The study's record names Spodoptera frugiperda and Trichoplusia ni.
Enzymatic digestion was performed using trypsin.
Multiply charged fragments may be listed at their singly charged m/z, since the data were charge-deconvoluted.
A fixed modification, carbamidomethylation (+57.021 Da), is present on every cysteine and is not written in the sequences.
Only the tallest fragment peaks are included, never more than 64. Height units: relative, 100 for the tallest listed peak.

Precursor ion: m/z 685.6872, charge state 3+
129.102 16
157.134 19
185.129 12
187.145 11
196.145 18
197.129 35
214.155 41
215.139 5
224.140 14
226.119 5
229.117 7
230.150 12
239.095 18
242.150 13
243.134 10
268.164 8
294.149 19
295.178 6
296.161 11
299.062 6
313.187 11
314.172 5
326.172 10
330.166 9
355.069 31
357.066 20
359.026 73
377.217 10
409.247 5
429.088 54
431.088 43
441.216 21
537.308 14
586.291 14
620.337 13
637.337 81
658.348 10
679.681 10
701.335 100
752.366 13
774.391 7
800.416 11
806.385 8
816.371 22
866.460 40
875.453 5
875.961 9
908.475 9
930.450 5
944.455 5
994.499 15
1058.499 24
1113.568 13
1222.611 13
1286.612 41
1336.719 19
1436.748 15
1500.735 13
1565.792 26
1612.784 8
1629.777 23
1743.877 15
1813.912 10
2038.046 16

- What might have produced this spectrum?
  QLALETIDLNKDPYFM[Oxidation]K
Est. probability: 99%

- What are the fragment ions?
    129.102 y(1)-H2O
  157.134 int(LA-CO)
  185.129 int(LA)
  187.145 int(TI-CO)
  197.129 int(TI-H2O)
  214.155 a(2)
  215.139 int(TI)
  224.140 b(2)-H2O
  229.117 int(ID)
  230.150 y(2)-CH4SO
  242.150 b(2)
  243.134 int(LE)
  294.149 y(2)
  295.178 b(3)-H2O
  296.161 b(3)-NH3
  313.187 b(3)
  314.172 int(ALE)
  330.166 int(TID)
  377.217 y(3)-CH4SO
  409.247 b(4)-NH3
  441.216 y(3)
  537.308 b(5)-H2O
  586.291 y(9)++
  637.337 y(5)-CH4SO
  679.681 precursor-H2O+++
  701.335 y(5)
  752.366 y(6)-CH4SO
  806.385 y(13)-H2O++
  816.371 y(6)
  866.460 b(8)-H2O
  944.455 y(7)
  994.499 y(8)-CH4SO
  1058.499 y(8)
  1222.611 y(10)-CH4SO
  1286.612 y(10)
  1336.719 b(12)-H2O
  1436.748 y(12)-CH4SO
  1500.735 y(12)
  1565.792 y(13)-CH4SO
  1629.777 y(13)
  1743.877 b(15)-H2O
  1813.912 y(15)

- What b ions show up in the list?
  b2 and b3.

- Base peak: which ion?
  The m/z 701.335 peak is y(5), meaning the last 5 residues (PYFMK), charge 1+.